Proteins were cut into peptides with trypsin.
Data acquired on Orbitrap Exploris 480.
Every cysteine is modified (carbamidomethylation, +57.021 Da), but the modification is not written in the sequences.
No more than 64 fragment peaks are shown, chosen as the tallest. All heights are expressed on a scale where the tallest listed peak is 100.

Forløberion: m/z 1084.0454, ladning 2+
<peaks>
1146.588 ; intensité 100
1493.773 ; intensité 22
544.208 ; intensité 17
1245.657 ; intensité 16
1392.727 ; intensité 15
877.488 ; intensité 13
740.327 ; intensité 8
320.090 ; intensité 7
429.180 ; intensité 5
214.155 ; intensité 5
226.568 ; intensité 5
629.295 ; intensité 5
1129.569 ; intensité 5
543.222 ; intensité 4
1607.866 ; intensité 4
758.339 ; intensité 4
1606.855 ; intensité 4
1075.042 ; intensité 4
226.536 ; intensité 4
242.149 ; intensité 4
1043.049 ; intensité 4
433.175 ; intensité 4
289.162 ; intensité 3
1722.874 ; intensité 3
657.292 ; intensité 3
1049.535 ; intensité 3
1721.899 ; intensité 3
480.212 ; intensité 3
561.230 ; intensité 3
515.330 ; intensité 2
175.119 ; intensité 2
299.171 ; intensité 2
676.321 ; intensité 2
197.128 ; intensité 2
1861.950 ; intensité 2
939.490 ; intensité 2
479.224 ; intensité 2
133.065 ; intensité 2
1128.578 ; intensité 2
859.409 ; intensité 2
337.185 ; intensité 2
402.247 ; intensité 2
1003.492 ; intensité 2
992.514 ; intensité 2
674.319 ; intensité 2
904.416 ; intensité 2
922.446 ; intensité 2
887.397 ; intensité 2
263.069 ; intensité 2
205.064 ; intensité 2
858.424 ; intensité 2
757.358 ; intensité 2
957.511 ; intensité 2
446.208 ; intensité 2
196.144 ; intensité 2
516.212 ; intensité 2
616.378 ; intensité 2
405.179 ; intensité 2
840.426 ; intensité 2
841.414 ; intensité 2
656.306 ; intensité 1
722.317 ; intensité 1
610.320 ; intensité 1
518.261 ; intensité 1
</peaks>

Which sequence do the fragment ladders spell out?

Taking the precursor at m/z 1084.0454 with its charge of 2+, we get a neutral mass of 2166.076 Da.

The y series is read from the C-terminus and starts from water plus a proton (19.018):
y1 175.119: +156.101 = R
y2 289.162: +114.043 = N
y3 402.247: +113.085 = L/I
y4 515.330: +113.083 = L/I
y5 616.378: +101.048 = T
y7 877.488: +261.110 = a mass that would fit F + N
y8 992.514: +115.026 = D
y9 1049.535: +57.021 = G
y10 1146.588: +97.053 = P
y11 1245.657: +99.069 = V
y12 1392.727: +147.070 = F
y13 1493.773: +101.046 = T
y14 1606.855: +113.082 = L/I
y15 1721.899: +115.044 = D
Last y -> MH+ (whole peptide): 445.18 = unidentified residues

The b series is read from the N-terminus and starts from a proton (1.007):
b2 242.149: +241.142 = a mass that would fit L/I + Q
b3 299.171: +57.022 = G
b4 446.208: +147.037 = M(+15.99)
b5 561.230: +115.022 = D
b6 674.319: +113.089 = L/I

Putting the steps together: [241.142 Da]GM[Oxidation]DLTFVPGD[261.110 Da]TLLNR. This is not a full sequence. L = Leu or Ile.

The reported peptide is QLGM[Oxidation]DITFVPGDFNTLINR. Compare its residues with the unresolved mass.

241.142: QL, 241.143 by calculation
261.110: FN, 261.111 by calculation
The whole peptide comes to 2166.078 Da, against 2166.076 measured.

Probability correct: 0.99
Peak identities: y1 175.119; internal VP 197.128; internal GM[Oxidation] 205.064; a2 214.155; b2 242.149; internal M[Oxidation]D 263.069; y2 289.162; b3 299.171; internal GM[Oxidation]D 320.090; y3 402.247; b4-NH3 429.180; internal LGM[Oxidation]D 433.175; b4 446.208; y4 515.330; b5-H2O 543.222; b5-NH3 544.208; b5 561.230; b6-CH4SO 610.320; y5 616.378; b6-H2O 656.306; b6-NH3 657.292; b6 674.319; b7-H2O 757.358; b7-NH3 758.339; y7 877.488; b8-H2O 904.416; y8 992.514; b9-H2O 1003.492; y9 1049.535; parent-H2O++ 1075.042; y10-H2O 1128.578; y10-NH3 1129.569; y10 1146.588; y11 1245.657; y12 1392.727; y13 1493.773; y14 1606.855; y14 M+1 1607.866; y15 1721.899; y17-CH4SO 1861.950